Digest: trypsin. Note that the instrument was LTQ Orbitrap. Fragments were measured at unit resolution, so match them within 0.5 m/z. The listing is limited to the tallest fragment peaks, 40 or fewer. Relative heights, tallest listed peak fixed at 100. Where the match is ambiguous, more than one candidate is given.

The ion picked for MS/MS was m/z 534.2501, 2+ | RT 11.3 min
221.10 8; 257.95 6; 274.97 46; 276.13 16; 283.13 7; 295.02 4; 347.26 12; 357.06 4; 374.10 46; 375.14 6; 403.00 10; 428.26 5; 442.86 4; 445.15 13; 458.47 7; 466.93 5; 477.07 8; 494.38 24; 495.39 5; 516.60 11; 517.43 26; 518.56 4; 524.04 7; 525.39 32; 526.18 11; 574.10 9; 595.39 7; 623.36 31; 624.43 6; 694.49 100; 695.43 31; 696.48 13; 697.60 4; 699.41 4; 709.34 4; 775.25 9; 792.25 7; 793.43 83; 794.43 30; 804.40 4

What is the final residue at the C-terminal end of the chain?
It is arginine (R).

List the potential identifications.
1. NC(cam)VAEFATR - 99%

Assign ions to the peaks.
257.95 is b2-NH3; 274.97 is b2; 347.26 is y3; 357.06 is b3-NH3; 374.10 is b3; 375.14 is b3 isotope; 428.26 is b4-NH3; 445.15 is b4; 477.07 is y8++ or y4-NH3; 494.38 is y4; 495.39 is y4 isotope; 525.39 is p-H2O++; 574.10 is b5; 623.36 is y5; 624.43 is y5 isotope; 694.49 is y6; 695.43 is y6 isotope; 775.25 is b7-NH3; 792.25 is b7; 793.43 is y7; 794.43 is y7 isotope

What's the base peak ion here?
The signal at m/z 694.49 is annotated y6: the last 6 residues (AEFATR), charge 1+.

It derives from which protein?
Plasma membrane ATPase (LEL_05853, A0A168G8H7, Akanthomyces lecanii), residues 512 to 520.

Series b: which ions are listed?
b2, b3, b4, b5 and b7.